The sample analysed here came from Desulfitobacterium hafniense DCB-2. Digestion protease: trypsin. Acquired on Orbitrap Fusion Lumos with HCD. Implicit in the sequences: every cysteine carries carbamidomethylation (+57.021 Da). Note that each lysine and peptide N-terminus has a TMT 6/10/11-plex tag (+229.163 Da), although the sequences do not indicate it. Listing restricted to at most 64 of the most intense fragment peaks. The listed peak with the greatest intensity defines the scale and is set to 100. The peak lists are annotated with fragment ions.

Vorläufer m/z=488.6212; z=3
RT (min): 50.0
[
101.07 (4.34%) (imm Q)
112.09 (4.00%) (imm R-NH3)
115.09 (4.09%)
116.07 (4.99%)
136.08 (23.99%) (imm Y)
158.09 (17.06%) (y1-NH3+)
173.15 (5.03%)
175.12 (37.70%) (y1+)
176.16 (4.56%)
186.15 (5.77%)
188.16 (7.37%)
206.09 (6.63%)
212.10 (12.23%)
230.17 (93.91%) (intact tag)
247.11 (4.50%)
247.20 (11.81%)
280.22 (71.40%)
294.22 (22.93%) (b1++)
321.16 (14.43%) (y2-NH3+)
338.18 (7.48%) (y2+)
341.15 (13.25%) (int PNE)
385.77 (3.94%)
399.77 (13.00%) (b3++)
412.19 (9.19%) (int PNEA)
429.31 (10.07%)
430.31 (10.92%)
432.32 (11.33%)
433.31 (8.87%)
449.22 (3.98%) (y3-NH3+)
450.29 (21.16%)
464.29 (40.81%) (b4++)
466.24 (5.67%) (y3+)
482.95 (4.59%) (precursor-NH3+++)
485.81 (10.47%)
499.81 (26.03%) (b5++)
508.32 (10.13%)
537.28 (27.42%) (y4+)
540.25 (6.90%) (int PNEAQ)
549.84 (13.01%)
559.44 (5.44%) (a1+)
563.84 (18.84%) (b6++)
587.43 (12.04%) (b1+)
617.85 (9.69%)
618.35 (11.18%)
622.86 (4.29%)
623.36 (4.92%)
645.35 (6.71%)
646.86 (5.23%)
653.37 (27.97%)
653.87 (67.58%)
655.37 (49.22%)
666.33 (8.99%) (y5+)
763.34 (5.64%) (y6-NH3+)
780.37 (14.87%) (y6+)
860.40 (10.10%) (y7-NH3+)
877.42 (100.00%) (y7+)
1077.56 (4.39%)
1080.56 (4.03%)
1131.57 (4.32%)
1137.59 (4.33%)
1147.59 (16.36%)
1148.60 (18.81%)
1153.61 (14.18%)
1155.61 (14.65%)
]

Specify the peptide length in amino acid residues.
Number of residues: 8.

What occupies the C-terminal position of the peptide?
The residue is arginine (R).

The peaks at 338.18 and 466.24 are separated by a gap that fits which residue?
Gap 128.06: glutamine (Q), residue mass 128.06.

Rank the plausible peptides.
KPNEAQYR
Match probability: 99%
Other possibilities: none found